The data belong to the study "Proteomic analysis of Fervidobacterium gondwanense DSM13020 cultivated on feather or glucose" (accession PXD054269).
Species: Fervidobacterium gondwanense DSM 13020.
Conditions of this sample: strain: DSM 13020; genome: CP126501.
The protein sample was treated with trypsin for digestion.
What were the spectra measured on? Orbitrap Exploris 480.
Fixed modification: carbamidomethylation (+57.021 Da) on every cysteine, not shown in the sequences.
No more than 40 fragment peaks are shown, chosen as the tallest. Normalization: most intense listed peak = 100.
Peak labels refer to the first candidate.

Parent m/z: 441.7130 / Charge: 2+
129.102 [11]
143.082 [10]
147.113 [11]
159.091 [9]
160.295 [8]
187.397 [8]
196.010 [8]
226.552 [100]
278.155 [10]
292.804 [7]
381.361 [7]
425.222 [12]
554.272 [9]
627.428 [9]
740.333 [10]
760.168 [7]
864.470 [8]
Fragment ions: 147.11 y1 +K | 278.16 y2 +M | 425.22 y3 +F | 554.27 y4 +E | 740.33 y5 +W | 143.08 b2 +AA | 129.10 y1-H2O | 159.09 immonium W
Shortlist: {"AAWEFMK": 0.99}
PTMs: none | Molecular formula: C42H59N9O10S | Share of listed intensity explained: 34%